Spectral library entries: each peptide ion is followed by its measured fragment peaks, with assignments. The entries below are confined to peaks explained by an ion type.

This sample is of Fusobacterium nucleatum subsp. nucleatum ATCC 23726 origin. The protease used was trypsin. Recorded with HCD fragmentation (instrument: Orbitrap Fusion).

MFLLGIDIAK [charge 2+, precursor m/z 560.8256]
120.081	291	imm(F)
129.102	138	y1-H2O
130.086	80	y1-NH3
143.118	48	int LG-CO
147.113	216	y1
171.113	50	int LG
199.181	143	int LL-CO
200.140	33	y2-H2O
201.124	90	y2-NH3
218.150	159	y2
227.176	124	int LL
229.119	82	int ID
233.165	101	int FL-CO
251.122	999	a2
261.160	52	int FL
279.117	464	b2
284.197	71	int LLG
286.140	201	int GID
331.235	103	y3
342.203	61	int IDI
392.201	124	b3
399.224	254	int LGID
446.262	129	y4
616.368	288	y6
729.452	216	y7
842.535	160	y8
989.605	38	y9
How sure: 99%